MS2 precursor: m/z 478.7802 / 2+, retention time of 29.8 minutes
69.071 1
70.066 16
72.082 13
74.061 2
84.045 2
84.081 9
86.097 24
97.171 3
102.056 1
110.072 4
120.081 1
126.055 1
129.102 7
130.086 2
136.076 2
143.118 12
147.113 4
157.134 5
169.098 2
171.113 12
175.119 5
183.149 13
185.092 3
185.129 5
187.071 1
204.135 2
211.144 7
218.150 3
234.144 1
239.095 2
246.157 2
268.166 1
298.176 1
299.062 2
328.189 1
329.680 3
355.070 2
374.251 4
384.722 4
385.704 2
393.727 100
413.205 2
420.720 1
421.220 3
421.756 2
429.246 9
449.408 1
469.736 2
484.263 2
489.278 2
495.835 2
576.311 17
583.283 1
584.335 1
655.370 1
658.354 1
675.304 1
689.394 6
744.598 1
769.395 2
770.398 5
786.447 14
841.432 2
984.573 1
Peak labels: 393.73 = y7(2+), 86.10 = imm L/I, 576.31 = y5, 70.07 = imm P, 786.45 = y7, 72.08 = imm V, 183.15 = PL-CO internal, 171.11 = b2, 143.12 = a2, 429.25 = y8(2+), 84.08 = imm K-NH3, 129.10 = y1-H2O, 211.14 = PL internal, 689.39 = y6, 147.11 = y1, 374.25 = y3, 384.72 = y7-H2O(2+), 489.28 = y4, 413.21 = PLSD internal, 130.09 = y1-NH3, 169.10 = AP internal, 268.17 = b3, 187.07 = DA internal, 298.18 = PLS internal
Likeliest peptide: VAPLSDARK, probability 0.99
Formula: C41H73N13O13
Intensity explained: 77%
Bond coverage: 7 of 8
Protein match: Filamin-A (cher, Q9VEN1)
Position in protein: 447-455
Organism: Drosophila melanogaster
Neutral mass: 955.546 Da
Stretches of unproven order: A7-R8

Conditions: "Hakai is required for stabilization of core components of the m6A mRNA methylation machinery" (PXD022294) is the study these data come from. Derived from Drosophila melanogaster. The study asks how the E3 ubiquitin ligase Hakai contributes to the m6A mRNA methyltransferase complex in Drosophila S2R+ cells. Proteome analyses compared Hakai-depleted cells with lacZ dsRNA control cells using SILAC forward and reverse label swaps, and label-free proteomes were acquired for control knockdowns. Sample details: strain: S2R+; material: cells; genotype: control knockdown (lacZ dsRNA). Enzyme: trypsin. Recorded with HCD fragmentation (instrument: Q Exactive Plus).